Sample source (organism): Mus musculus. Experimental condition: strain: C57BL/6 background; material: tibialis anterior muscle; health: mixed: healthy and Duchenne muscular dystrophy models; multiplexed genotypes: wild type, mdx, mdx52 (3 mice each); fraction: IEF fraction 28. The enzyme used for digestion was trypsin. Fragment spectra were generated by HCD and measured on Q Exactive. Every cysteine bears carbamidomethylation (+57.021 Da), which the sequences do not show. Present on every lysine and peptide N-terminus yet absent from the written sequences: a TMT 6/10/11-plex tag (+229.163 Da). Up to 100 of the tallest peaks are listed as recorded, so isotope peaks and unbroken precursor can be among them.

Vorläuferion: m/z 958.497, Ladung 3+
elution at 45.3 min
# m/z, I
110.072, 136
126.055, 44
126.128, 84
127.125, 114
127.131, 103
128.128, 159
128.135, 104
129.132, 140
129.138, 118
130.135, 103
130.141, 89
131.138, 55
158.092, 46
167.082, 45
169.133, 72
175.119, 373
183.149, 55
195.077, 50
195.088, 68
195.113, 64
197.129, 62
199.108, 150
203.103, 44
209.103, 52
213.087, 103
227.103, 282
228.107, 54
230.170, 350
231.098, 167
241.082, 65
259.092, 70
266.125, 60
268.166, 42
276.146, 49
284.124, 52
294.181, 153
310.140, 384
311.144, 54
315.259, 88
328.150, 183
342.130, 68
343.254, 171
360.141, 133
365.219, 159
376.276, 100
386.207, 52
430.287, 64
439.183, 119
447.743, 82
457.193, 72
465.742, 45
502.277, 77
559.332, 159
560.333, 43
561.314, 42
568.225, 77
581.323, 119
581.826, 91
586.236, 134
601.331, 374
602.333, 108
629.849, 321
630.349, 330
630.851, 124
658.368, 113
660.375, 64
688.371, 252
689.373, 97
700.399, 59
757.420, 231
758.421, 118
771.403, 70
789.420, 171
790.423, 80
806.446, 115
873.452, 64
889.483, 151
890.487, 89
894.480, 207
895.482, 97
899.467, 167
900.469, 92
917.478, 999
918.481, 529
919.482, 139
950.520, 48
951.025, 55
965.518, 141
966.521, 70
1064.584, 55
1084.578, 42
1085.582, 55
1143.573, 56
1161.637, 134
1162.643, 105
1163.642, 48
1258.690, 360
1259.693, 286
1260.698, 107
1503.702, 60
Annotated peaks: 175.12 [y1] | 601.33 [y5] | 700.40 [y6] | 757.42 [y7] | 894.48 [y8] | 447.74 [y8++] | 965.52 [y9] | 1064.58 [y10] | 1161.64 [y11] | 581.32 [y11++] | 1258.69 [y12] | 629.85 [y12++] | 343.25 [b1] | 430.29 [b2] | 559.33 [b3] | 688.37 [b4] | 789.42 [b5] | 917.48 [b6] | 1143.57 [b8] | 158.09 [y1-NH3] | 771.40 [b5-H2O] | 899.47 [b6-H2O] | 315.26 [a1] | 660.38 [a4] | 889.48 [a6] | 169.13 [int PV-CO] | 195.09 [int HG] | 195.11 [int PP] | 197.13 [int PV] | 199.11 [int PE-CO] | 203.10 [int ET-CO] | 209.10 [int AH] | 213.09 [int ET-H2O] | 227.10 [int PE] | 231.10 [int ET] | 241.08 [int EE-H2O] | 259.09 [int EE] | 266.13 [int AHG] | 268.17 [int PVA] | 294.18 [int PPV] | 310.14 [int PET-H2O] | 328.15 [int PET] | 342.13 [int EET-H2O] | 360.14 [int EET] | 365.22 [int PPVA] | 457.19 [int PETE] | 502.28 [int PPVAH] | 561.31 [int PVAHGV] | 586.24 [int PETEE] | 110.07 [imm. H] | 230.17 [cleaved tag] | 126.13 [reporter] | 127.13 [reporter] | 127.13 [reporter] | 128.13 [reporter] | 128.14 [reporter] | 129.13 [reporter] | 129.14 [reporter] | 130.14 [reporter] | 130.14 [reporter] | 131.14 [reporter] | 228.11 [int PE isotope] | 311.14 [int PET-H2O isotope] | 560.33 [b3 isotope] | 581.83 [y11++ isotope] | 602.33 [y5 isotope] | 630.35 [y12++ isotope] | 630.85 [y12++ 2nd isotope] | 689.37 [b4 isotope] | 758.42 [y7 isotope] | 790.42 [b5 isotope] | 890.49 [a6 isotope] | 895.48 [y8 isotope] | 900.47 [b6-H2O isotope] | 918.48 [b6 isotope] | 919.48 [b6 2nd isotope] | 966.52 [y9 isotope] | 1162.64 [y11 isotope] | 1163.64 [y11 2nd isotope] | 1259.69 [y12 isotope] | 1260.70 [y12 2nd isotope]
Peptide: ISEETQPETEELPPVAHGVPITDR 99%
Mods: only the fixed ones; Monoisotopic mass: 2872.4657 Da; Share of listed intensity explained: 91%; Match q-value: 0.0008; From protein: Protein IMPACT (Impact, O55091); Location: 158-181; Taxon: Mus musculus; Neutral mass: 2872.469 Da; Order taken from the database: P7-E8, T9-L12, P20-D23